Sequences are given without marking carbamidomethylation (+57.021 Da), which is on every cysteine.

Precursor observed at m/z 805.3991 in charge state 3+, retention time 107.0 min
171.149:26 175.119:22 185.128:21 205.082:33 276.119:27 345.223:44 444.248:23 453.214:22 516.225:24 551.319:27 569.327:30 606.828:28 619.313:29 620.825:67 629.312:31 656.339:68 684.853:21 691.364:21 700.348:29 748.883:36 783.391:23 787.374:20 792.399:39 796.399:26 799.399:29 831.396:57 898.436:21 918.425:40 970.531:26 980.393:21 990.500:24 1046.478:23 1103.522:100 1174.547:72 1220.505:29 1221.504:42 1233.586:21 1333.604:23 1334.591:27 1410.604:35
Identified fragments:
- y1 +R, 175.119
- y6, 619.313
- y8 +PD, 831.396
- y9 +S, 918.425
- y10 +Q, 1046.478
- y12 +AG, 1174.547
- b8, 990.500
- b10++ +LH, 620.825
- b11++ +A, 656.339
- b12++ +G, 684.853
- b13++ +Q, 748.883
- b14++ +S, 792.399
- b16++ +PD, 898.436
- b14-H2O++, 783.391
- parent-H2O+++, 799.399
Call: SQRFETLQLHAGQSPDSATNAR, 0.90
Mods: none
Elemental formula: C100H160N34O36
Calculated monoisotopic mass: 2413.1734 Da
Matched intensity: 43%
Bond coverage: 8 of 21
Precursor neutral mass: 2413.175 Da

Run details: Sample conditions: organism: Synechococcus; treatment: cyanophage infection. The protease here was trypsin. Instrument = Q Exactive; fragmentation = HCD.